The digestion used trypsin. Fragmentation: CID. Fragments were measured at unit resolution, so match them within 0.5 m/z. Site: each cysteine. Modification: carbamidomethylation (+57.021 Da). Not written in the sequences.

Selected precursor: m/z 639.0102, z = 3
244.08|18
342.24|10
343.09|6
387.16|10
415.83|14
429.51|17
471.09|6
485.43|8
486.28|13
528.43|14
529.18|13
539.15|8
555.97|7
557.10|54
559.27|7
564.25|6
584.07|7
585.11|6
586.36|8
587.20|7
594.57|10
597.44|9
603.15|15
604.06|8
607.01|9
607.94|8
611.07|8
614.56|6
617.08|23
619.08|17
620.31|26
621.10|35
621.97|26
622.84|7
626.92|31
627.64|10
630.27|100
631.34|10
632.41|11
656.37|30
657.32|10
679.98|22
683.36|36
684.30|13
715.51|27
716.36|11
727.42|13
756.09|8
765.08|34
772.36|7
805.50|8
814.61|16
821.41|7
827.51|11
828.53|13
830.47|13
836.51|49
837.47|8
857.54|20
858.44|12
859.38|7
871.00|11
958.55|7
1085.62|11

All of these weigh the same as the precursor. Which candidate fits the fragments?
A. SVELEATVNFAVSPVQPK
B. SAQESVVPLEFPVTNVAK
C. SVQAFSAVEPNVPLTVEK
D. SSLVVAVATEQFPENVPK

Final answer: D, SSLVVAVATEQFPENVPK. b and y ions matched in the spectrum: 4 for A, 6 for B, 2 for C and 22 for D.

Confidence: near certain
Peaks accounted for: y2 244.08, y6^2 342.24, b4 387.16, y7^2 415.83, b5 486.28, y5 586.36, b12^2 617.08, y11^2 630.27, b7 656.37, b7 isotope 657.32, y12^2 679.98, y6 683.36, y6 isotope 684.30, y13^2 715.51, b8 727.42, y14^2 765.08, y15^2 814.61, b16-H2O^2 827.51, b9 828.53, y7 830.47, b16^2 836.51, y16^2 871.00, y8 958.55, b11 1085.62